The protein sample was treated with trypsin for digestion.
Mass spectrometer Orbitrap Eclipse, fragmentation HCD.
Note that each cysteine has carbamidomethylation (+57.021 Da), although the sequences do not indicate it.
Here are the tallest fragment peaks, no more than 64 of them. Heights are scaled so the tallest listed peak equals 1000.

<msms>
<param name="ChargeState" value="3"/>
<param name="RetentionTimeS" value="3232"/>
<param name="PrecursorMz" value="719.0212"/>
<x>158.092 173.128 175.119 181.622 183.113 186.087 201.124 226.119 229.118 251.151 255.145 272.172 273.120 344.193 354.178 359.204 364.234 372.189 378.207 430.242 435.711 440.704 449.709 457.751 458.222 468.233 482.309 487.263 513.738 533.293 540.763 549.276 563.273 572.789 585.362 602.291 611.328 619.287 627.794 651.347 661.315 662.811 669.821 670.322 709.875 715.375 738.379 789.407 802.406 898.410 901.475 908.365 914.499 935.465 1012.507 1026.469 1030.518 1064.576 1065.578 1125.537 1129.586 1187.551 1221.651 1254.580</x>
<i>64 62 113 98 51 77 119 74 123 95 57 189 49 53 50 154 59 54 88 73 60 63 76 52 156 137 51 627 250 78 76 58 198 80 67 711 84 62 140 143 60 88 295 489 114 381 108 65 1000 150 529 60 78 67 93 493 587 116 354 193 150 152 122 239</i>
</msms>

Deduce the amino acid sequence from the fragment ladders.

Neutral mass 2154.042 Da (precursor m/z 719.0212, 3+).

Take water plus a proton (19.018) as the start and read the y series from the C-terminus:
y1 175.119: +156.101 = R
y2 272.172: +97.053 = P
y3 359.204: +87.032 = S
y4 430.242: +71.038 = A
y5 487.263: +57.021 = G
y6 602.291: +115.028 = D
y7 715.375: +113.084 = L/I
y8 802.406: +87.031 = S
y9 901.475: +99.069 = V
y10 1030.518: +129.043 = E
y11 1129.586: +99.068 = V
From the end of the y ladder to the whole peptide (MH+): 1025.46 = a gap (residues unknown)

The b ions, taken from the N-terminus, build up from a proton (1.007):
b? 364.234: +363.227 = a gap (residues unknown)
b? 651.347: +287.113 = a gap (could be T + W, in either order)
b? 738.379: +87.032 = S
b? 898.410: +160.031 = C(+57.02)
b? 1026.469: +128.059 = Q
b? 1125.537: +99.068 = V
b? 1254.580: +129.043 = E

Putting the steps together: <363.227><287.113>SCQVEVSLDGASPR. This is not a full sequence. L is written for L/I.

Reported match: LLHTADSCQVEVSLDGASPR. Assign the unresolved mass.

The gap of 363.227 is LLH, calculated 363.227.
The gap of 287.113 is TAD, calculated 287.112.
Total: 2154.038 Da calculated, 2154.042 Da from the precursor.

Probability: 99%
Assignments:
y1-NH3: 158.092
internal-SL-CO: 173.128
y1: 175.119
internal-SL-H2O: 183.113
internal-SL: 201.124
internal-VE: 229.118
internal-LH: 251.151
y2-NH3: 255.145
y2: 272.172
y3: 359.204
b3: 364.234
y4: 430.242
b8-H2O(2+): 440.704
b8(2+): 449.709
y5: 487.263
b9(2+): 513.738
b10(2+): 563.273
y6: 602.291
b11(2+): 627.794
b6: 651.347
y7: 715.375
b7: 738.379
y8: 802.406
b8: 898.410
y9: 901.475
y10-H2O: 1012.507
b9: 1026.469
y10: 1030.518
b10: 1125.537
y11: 1129.586
b11: 1254.580